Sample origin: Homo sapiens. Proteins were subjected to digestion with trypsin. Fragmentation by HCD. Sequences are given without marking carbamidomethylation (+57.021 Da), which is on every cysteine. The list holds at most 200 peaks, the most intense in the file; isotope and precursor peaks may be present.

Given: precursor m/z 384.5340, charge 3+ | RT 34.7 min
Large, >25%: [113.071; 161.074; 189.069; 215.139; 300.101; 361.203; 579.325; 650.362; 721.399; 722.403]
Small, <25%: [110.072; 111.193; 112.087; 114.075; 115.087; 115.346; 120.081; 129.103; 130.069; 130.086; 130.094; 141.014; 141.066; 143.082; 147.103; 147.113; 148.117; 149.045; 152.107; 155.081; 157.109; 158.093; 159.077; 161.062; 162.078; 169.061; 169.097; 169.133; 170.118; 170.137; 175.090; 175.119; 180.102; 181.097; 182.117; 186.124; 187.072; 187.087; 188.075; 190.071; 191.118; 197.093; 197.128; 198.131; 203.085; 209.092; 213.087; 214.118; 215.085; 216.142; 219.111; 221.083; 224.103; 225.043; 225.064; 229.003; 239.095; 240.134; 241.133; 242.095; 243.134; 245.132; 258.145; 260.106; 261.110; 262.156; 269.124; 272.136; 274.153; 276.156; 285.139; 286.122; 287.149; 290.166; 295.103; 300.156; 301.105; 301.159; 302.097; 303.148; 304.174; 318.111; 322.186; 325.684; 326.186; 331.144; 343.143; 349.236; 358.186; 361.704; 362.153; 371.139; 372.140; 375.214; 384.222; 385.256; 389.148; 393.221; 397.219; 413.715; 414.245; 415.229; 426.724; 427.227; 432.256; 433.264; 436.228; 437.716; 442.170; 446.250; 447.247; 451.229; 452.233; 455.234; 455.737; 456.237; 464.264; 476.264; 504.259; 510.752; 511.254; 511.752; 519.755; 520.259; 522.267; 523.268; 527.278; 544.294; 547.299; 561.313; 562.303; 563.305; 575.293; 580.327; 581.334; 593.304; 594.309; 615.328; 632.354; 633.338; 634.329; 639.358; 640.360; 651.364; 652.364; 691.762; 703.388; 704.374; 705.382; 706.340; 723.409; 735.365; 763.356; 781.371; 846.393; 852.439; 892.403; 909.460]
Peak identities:
ion	m/z
y1 +K	147.113
y2 +E	276.156
y3 +R	432.256
y4 +F	579.325
y4 2+	290.166
y5 +A	650.362
y5 2+	325.684
y6 +A	721.399
y6 2+	361.203
y7 +M	852.439
y7 2+	426.724
y8 +G	909.460
y8 2+	455.234
y9 2+ +E	519.755
b2 +LE	243.134
b3 +G	300.156
y1-H2O	129.103
y1-NH3	130.086
y2-H2O	258.145
y2-NH3 2+	130.069
y3-H2O	414.245
y3-NH3	415.229
y4-H2O	561.313
y4-NH3	562.303
y5-H2O	632.354
y5-NH3	633.338
y6-H2O	703.388
y6-NH3	704.374
y9-H2O 2+	510.752
a2	215.139
int. AA-CO	115.087
int. AA	143.082
int. EG-CO	159.077
int. GM-CO	161.074
int. EG-H2O	169.061
int. MA-CO	175.090
int. EG	187.072
int. GM	189.069
int. AF-CO	191.118
int. MA	203.085
int. AF	219.111
int. GMA	260.106
int. EGM-H2O	300.101
int. FR	304.174
int. EGM	318.111
int. GMAA	331.144
int. AFR	375.214
int. EGMA	389.148
int. AAFR	446.250
int. AFRE	504.259
imm(R-NH3)	112.087
imm(F)	120.081
y1 isotope	148.117
int. GM-CO isotope	162.078
int. EG isotope	188.075
int. GM isotope	190.071
a2 isotope	216.142
int. GMA isotope	261.110
int. EGM-H2O isotope	301.105
b3 isotope	301.159
y5 2+ isotope	326.186
y6 2+ isotope	361.704
y7 2+ isotope	427.227
y3 isotope	433.264
y8 2+ isotope	455.737
y8 2+ 2nd isotope	456.237
y9-H2O 2+ isotope	511.254
y9-H2O 2+ 2nd isotope	511.752
y9 2+ isotope	520.259
y4-NH3 isotope	563.305
y4 isotope	580.327
y4 2nd isotope	581.334
y5 isotope	651.364
y5 2nd isotope	652.364
y6-NH3 isotope	705.382
y6 isotope	722.403
y6 2nd isotope	723.409
Best candidate: LEGMAAFREK 0.99
Modifications: none
Elemental formula: C50H82N14O15S
Share of listed intensity explained: 71%
Bond coverage: 9 of 9
Organism: Homo sapiens
Measured neutral mass: 1150.580 Da
Stretches of unproven order: none